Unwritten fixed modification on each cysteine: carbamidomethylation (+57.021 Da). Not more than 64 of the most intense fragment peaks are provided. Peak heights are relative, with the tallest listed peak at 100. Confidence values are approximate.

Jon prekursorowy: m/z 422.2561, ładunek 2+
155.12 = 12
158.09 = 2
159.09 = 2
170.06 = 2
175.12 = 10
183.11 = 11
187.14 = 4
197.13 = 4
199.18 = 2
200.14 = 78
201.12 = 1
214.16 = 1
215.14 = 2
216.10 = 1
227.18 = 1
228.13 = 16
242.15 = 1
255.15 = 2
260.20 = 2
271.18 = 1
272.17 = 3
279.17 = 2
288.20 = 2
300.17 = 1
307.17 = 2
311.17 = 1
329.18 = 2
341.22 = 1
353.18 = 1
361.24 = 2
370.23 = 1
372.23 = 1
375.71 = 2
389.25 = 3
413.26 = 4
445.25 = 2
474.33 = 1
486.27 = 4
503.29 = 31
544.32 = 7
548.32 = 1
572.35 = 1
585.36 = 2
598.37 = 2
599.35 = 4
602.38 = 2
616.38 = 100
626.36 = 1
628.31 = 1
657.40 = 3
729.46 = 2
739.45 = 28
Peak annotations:
| m/z | ion |
|---|---|
| 158.09 | y1-NH3 |
| 175.12 | y1 |
| 187.14 | internal TL-CO |
| 197.13 | internal TL-H2O |
| 199.18 | internal II-CO |
| 200.14 | a2 |
| 215.14 | internal TL |
| 216.10 | internal NT |
| 227.18 | internal II |
| 228.13 | b2 |
| 271.18 | y2-NH3 |
| 288.20 | y2 |
| 311.17 | internal INT-H2O |
| 329.18 | internal INT |
| 341.22 | b3 |
| 372.23 | y3-NH3 |
| 389.25 | y3 |
| 486.27 | y4-NH3 |
| 503.29 | y4 |
| 598.37 | y5-H2O |
| 599.35 | y5-NH3 |
| 616.38 | y5 |
| 729.46 | y6 |
Proposed sequence: NIINTLR
Confidence in the match: almost certain, 99%
PTMs: none
Formula: C36H66N12O11
Monoisotopic mass: 842.4974 Da
Cleavages seen: 6 of 6
From protein: Ribonucleoside-diphosphate reductase subunit beta (nrdB, O67475)
Residues: 583-589
Organism: Aquifex aeolicus

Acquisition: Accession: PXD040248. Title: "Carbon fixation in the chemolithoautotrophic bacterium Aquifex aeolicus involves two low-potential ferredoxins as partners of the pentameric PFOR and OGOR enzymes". The biological source of the sample is Aquifex aeolicus. Experimental condition: strain: VF5; material: cells; medium: SME mineral medium with thiosulfate under H2/CO2; time: late exponential phase; extract: total protein extract (5% SDS), S-Trap digestion. Enzyme used for proteolysis: trypsin. Acquisition details: instrument Q Exactive, fragmentation HCD.